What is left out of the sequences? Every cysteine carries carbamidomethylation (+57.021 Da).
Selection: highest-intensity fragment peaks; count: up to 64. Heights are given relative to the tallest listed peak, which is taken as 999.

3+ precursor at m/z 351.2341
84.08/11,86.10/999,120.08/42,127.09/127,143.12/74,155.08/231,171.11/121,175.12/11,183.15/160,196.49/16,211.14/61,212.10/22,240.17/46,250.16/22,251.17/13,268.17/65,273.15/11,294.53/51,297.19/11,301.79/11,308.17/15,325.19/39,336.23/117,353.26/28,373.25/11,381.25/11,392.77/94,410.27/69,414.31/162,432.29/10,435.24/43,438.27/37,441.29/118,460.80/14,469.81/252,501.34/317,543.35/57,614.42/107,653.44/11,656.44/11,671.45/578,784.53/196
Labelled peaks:
- 414.31: y3 +PK[+42.0470]K
- 501.34: y4 +S
- 251.17: y4²⁺
- 614.42: y5 +L
- 671.45: y6 +G
- 336.23: y6²⁺
- 784.53: y7 +L
- 392.77: y7²⁺
- 441.29: y8²⁺ +P
- 294.53: y8³⁺
- 469.81: y9²⁺ +G
- 171.11: b2 +IG
- 268.17: b3 +P
- 381.25: b4 +L
- 438.27: b5 +G
- 653.44: y6-H2O
- 432.29: y8-H2O²⁺
- 460.80: y9-H2O²⁺
- 250.16: b3-H2O
- 143.12: a2
- 240.17: a3
- 353.26: a4
- 410.27: a5
- 127.09: internal-GP-CO
- 155.08: internal-GP
- 183.15: internal-PL-CO
- 211.14: internal-PL
- 325.19: internal-GPLG
- 84.08: imm K-NH3
- 86.10: imm L/I
What it could be:
#1 IGPLGLSPK[+42.0470]K, 0.60
#2 IGPLGLSPKK[+42.0470], 0.30
These differ only in where the modification sits.
Protein's organism: Sordaria macrospora | Neutral mass: 1050.680 Da

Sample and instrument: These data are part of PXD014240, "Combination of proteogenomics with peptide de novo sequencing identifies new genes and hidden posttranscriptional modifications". Species sampled: Sordaria macrospora. Experimental condition: strain: R19027 (wild type); genotype: wild type; genome: PRJNA391581; material: mycelium; time: 7 days; medium: BMM liquid medium; method: trypsin digestion, pH 8. Proteolysis was carried out with trypsin.